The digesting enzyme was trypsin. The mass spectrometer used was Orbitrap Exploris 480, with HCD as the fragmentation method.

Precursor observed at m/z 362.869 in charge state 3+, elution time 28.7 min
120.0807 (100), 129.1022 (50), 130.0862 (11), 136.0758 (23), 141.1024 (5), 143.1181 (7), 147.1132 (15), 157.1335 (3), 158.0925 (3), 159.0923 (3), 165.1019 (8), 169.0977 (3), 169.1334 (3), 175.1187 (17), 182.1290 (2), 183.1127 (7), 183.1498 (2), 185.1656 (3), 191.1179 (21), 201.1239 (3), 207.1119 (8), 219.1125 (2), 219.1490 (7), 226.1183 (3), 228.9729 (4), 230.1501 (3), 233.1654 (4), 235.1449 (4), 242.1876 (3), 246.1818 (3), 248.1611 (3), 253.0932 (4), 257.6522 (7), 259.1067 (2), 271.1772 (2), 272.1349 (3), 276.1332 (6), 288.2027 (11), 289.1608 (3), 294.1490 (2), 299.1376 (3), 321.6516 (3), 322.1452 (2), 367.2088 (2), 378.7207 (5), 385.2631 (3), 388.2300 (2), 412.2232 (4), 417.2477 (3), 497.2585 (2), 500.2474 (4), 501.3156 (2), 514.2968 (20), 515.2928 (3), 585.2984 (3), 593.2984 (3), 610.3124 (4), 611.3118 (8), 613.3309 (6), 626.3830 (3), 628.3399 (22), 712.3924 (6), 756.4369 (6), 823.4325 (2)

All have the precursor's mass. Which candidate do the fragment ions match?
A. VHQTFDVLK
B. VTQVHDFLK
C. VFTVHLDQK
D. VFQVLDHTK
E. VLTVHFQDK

(D)

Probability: 99%
Fragment annotation: 120.0807 (imm(F)), 129.1022 (y1-H2O), 130.0862 (y1-NH3), 147.1132 (y1), 219.1490 (a2), 230.1501 (y2-H2O), 248.1611 (y2), 367.2088 (y3-H2O), 412.2232 (y7-NH3 2+), 500.2474 (y4), 613.3309 (y5), 823.4325 (y7-NH3)